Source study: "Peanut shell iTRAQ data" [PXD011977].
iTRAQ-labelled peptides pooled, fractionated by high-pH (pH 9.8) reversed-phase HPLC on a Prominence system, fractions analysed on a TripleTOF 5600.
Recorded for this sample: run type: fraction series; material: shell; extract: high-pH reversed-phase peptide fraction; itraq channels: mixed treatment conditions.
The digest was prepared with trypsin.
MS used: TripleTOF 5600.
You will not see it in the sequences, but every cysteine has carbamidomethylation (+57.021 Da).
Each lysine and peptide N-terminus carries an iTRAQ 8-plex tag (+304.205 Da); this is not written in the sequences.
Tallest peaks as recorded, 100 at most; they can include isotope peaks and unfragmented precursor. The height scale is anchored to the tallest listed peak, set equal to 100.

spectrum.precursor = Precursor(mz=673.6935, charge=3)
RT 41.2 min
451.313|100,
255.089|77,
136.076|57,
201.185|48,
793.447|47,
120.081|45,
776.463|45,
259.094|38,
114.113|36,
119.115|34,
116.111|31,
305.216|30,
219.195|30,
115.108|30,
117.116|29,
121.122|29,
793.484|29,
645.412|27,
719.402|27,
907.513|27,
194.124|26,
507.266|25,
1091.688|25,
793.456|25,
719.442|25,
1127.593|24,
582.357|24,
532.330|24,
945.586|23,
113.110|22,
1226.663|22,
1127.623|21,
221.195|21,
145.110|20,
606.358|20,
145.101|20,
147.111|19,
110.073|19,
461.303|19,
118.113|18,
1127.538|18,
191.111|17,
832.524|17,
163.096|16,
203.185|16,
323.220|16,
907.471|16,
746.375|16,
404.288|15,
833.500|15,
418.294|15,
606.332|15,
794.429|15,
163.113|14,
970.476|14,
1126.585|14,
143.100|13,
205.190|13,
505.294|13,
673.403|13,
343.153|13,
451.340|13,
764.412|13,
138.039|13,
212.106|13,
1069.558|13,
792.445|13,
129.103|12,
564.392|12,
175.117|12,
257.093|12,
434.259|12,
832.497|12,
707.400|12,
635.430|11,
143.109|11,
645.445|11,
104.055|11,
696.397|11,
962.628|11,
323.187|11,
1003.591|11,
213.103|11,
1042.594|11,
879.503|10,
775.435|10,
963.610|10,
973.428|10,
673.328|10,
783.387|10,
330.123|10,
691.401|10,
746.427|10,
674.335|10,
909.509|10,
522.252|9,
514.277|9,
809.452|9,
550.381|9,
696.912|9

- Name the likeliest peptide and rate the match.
  IGGLMMYGVPNMK
Assignment confidence: 0.99

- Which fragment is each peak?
  451.313 -> y1 | 582.357 -> y2 | 696.397 -> y3 | 793.456 -> y4 | 418.294 -> b1 | 532.330 -> b3 | 645.412 -> b4 | 776.463 -> b5 | 907.513 -> b6 | 1127.593 -> b8 | 1226.663 -> b9 | 879.503 -> a6 | 104.055 -> M immonium | 136.076 -> Y immonium | 113.110 -> tag reporter | 114.113 -> tag reporter | 115.108 -> tag reporter | 116.111 -> tag reporter | 117.116 -> tag reporter | 118.113 -> tag reporter | 119.115 -> tag reporter | 121.122 -> tag reporter

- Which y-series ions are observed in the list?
  y1, y2, y3 and y4.

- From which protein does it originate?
  glutamate synthase (NADH) (Ahy_A07g034061, A0A445CAS1), residues 1947 to 1959 (not unique: other genes encoding it, 3).

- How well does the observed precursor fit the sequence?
  Taking 673.7065 as the calculated m/z, the error equals -19.3 ppm.

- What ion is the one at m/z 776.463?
  m/z 776.463 represents b5, namely the first 5 residues (IGGLM), charge 1+.